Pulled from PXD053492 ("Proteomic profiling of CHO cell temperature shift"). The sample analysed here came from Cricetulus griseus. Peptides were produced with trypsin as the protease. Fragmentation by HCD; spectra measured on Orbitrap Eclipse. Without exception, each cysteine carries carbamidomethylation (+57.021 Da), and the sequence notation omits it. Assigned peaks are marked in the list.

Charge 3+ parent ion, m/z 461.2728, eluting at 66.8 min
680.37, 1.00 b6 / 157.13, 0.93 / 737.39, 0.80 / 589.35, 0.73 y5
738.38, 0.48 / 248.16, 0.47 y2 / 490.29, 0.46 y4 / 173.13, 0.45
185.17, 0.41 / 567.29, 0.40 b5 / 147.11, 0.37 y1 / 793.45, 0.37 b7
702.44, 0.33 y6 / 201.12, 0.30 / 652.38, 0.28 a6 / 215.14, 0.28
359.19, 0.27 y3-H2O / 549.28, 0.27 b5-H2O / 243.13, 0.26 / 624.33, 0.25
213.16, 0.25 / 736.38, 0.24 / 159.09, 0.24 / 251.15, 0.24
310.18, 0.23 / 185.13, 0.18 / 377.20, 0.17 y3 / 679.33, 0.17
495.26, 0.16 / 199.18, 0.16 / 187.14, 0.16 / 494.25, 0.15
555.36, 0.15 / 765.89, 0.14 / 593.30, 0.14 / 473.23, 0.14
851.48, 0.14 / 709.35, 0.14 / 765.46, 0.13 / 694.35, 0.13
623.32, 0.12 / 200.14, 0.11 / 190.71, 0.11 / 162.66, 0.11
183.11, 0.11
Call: ERPPSLLVIETK (high)
Modified residues: none; Formula: C62H108N16O19; Precursor error: -0.8 ppm; Matched intensity: 39%; Bond coverage: 7 of 11; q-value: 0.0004